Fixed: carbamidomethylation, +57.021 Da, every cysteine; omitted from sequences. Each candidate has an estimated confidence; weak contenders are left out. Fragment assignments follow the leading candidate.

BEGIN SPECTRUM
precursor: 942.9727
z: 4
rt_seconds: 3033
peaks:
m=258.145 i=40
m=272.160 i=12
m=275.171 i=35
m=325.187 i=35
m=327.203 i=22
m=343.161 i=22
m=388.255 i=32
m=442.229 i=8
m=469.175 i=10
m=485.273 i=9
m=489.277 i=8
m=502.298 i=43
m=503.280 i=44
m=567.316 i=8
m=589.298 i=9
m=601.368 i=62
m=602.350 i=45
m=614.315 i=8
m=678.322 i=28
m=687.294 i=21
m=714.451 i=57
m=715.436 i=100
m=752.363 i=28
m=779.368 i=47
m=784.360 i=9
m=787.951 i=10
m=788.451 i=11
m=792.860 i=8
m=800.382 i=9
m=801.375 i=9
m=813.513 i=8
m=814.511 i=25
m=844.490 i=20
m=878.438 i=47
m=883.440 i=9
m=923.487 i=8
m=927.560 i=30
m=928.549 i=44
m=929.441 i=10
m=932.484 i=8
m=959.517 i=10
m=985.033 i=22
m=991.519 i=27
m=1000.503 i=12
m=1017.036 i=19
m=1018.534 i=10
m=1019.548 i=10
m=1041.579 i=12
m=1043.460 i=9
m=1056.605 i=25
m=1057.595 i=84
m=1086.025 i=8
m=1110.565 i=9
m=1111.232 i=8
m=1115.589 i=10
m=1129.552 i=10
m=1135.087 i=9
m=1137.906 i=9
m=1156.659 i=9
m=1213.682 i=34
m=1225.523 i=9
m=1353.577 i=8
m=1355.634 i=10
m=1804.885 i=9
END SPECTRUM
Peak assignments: {"275.17": "y2", "388.26": "y3", "503.28": "y4", "602.35": "y5", "715.44": "y6", "814.51": "y7", "928.55": "y8", "1057.60": "y9", "1156.66": "y10", "272.16": "b3", "258.15": "y2-NH3", "485.27": "y4-H2O", "878.44": "y17-H2O^2+", "325.19": "b4-H2O", "327.20": "int NVI", "343.16": "int VEN", "442.23": "int VENV"}
Proposed peptide: AISAYMVDTGDTELTVLKSGAEGSSEVENVIVN(deam)LQK
Estimated probability: 0.50
Runners-up: AISAYMVDTGDTELTVLKSGAEGSSEVEN(deam)VIVNLQK 0.30

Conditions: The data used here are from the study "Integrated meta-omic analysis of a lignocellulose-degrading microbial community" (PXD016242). Sample conditions: organism: SEM1b microbial consortium (Ruminiclostridium thermocellum, Coprothermobacter proteolyticus, Methanothermobacter thermautotrophicus and others); material: cells from culture; medium: spruce cellulose medium; time: 13 h. Digestion of the proteins employed trypsin. Instrument: Q Exactive; fragmentation: HCD.